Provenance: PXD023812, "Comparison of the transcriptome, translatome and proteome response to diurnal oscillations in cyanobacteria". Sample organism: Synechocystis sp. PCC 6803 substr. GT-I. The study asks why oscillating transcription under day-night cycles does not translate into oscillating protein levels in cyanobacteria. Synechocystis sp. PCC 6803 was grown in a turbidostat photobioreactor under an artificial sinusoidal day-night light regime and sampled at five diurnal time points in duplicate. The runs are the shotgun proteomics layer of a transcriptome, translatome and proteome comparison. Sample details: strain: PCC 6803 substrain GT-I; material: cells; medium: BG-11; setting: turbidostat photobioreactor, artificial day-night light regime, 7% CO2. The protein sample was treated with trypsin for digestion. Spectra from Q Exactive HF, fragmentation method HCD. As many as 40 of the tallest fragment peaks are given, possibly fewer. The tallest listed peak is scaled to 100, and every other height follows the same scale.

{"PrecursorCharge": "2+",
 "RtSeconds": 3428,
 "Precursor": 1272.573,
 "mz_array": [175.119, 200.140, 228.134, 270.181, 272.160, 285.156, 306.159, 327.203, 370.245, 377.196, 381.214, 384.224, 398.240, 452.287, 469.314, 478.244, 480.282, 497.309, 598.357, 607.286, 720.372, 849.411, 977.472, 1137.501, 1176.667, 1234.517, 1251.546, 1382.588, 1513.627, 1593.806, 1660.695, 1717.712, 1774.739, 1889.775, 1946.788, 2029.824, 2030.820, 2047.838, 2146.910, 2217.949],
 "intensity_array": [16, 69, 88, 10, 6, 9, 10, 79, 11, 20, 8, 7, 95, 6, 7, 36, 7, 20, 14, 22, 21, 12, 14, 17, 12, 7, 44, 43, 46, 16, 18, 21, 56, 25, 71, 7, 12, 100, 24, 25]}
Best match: NIVAVTGDGGFMMNC(cam)QELETAMR
ID confidence: high
Modified residues: carbamidomethylation on C15
Theoretical neutral mass: 2543.1277 Da
Share of listed intensity explained: 95%
Cleavages seen: 21 of 22
Species: Synechocystis sp.
Order taken from the database: N1-I2
Identified fragments: y1 175.119 | a2 200.140 | b2 228.134 | internal-VAV 270.181 | internal-AVT 272.160 | y2 306.159 | b3 327.203 | a4 370.245 | y3 377.196 | b4-NH3 381.214 | b4 398.240 | a5 469.314 | y4 478.244 | b5-NH3 480.282 | b5 497.309 | b6 598.357 | y5 607.286 | y6 720.372 | y7 849.411 | y8 977.472 | y9 1137.501 | y10-NH3 1234.517 | y10 1251.546 | y11 1382.588 | y12 1513.627 | y13 1660.695 | y14 1717.712 | y15 1774.739 | y16 1889.775 | y17 1946.788 | y18-H2O 2029.824 | y18-NH3 2030.820 | y18 2047.838 | y19 2146.910 | y20 2217.949